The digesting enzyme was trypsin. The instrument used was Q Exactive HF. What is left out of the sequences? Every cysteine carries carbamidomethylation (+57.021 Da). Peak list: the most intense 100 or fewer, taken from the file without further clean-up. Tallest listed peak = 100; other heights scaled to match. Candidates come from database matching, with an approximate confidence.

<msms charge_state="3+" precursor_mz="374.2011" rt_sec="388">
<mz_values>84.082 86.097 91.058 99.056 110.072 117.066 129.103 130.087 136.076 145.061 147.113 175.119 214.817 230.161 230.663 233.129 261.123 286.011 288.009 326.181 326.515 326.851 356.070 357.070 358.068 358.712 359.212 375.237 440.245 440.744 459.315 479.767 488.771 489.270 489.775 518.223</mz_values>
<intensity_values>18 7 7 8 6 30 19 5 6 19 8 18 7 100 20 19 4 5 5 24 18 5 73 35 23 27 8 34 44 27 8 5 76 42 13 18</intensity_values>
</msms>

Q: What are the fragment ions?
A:
175.119 y1+
459.315 y3+
230.161 y3++
358.712 y6++
440.245 y7++
488.771 y8++
326.181 y8+++
145.061 b2+
479.767 y8-H2O++
117.066 a2+
233.129 internal PY-CO
261.123 internal PY
518.223 internal PYAAD
84.082 immonium K-NH3
136.076 immonium Y
230.663 y3++ M+1
326.515 y8+++ M+1
326.851 y8+++ M+2
359.212 y6++ M+1
440.744 y7++ M+1
489.270 y8++ M+1
489.775 y8++ M+2

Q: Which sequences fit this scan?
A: GSPYAADKRR (confidence 99%)